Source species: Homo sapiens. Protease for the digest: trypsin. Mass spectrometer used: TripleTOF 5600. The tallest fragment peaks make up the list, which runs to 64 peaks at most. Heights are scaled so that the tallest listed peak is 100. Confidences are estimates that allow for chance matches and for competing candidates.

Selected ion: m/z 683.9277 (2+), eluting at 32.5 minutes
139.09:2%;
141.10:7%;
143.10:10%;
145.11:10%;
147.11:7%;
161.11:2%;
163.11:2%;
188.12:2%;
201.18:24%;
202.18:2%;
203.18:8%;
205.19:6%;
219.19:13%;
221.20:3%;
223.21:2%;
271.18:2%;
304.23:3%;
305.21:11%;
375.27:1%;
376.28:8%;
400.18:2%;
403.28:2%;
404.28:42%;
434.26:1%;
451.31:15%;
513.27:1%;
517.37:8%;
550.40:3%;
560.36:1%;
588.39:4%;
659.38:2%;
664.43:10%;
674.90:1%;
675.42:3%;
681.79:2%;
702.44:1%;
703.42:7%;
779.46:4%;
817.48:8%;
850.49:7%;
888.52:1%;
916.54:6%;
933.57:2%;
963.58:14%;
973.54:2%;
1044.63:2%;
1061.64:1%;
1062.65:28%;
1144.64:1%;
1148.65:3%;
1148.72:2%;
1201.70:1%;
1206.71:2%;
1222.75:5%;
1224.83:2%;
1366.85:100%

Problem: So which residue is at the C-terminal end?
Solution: Lysine (K)

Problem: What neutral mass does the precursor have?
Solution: It is 1365.841 Da, since (m/z − 1.00728) × 2 gives that value.

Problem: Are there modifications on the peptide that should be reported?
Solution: Yes, modified as follows: an iTRAQ 8-plex tag on the N-terminus and an iTRAQ 8-plex tag on K7.

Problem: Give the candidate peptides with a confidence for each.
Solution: [iTRAQ8plex]-VIADNVK[iTRAQ8plex] (prob. 0.99)

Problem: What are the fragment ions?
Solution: y1 +K[iTRAQ8plex] 451.31, y3 +NV 664.43, y4 +D 779.46, y5 +A 850.49, y6 +I 963.58, b1 +[iTRAQ8plex]-V 404.28, b2 +I 517.37, b3 +A 588.39, b4 +D 703.42, b5 +N 817.48, b6 +V 916.54, a1 376.28, parent-NH3²⁺ 675.42, parent 1366.85, internal ADNV 400.18, intact tag 305.21

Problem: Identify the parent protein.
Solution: Triosephosphate isomerase (TPI1, P60174), residues 150 to 156.

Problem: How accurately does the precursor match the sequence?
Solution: theoretical_mz=683.9293; error=-2.4 ppm.

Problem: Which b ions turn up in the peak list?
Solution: b1, b2, b3, b4, b5 and b6.

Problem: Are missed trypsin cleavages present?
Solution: Zero missed sites.